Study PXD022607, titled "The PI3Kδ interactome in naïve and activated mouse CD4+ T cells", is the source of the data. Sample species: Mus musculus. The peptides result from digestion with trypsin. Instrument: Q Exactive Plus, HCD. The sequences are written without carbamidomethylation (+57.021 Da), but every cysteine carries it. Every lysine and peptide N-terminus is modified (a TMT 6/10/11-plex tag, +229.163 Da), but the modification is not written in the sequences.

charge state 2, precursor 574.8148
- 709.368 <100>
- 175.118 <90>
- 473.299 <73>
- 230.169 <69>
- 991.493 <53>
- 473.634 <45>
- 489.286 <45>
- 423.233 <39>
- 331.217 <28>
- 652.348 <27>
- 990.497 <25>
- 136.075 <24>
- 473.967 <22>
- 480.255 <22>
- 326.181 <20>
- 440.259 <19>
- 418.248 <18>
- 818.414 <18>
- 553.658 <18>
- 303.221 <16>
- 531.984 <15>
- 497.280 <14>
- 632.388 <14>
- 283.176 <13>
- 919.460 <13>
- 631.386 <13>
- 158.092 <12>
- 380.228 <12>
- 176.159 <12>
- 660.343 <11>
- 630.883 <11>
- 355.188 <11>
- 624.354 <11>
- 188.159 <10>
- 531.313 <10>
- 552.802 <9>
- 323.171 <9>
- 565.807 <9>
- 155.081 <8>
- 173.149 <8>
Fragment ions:
m/z 175.118: y1
m/z 440.259: y4
m/z 497.280: y5
m/z 660.343: y6
m/z 818.414: y8
m/z 331.217: b1
m/z 418.248: b2
m/z 489.286: b3
m/z 652.348: b4
m/z 709.368: b5
m/z 158.092: y1-17
m/z 326.181: y3-17
m/z 423.233: y4-17
m/z 480.255: y5-17
m/z 303.221: a1
m/z 624.354: a4
m/z 565.807: precursor-18^2
m/z 155.081: int. GP
m/z 323.171: int. GPPA
m/z 136.075: immonium Y
m/z 230.169: whole tag
Potential peptides:
  TSAYGPPAR (99%)
Modified residues: only the fixed ones
Intensity explained: 61%
Source protein: WW domain-binding protein 11 (Wbp11, Q923D5)
Residues: 170-178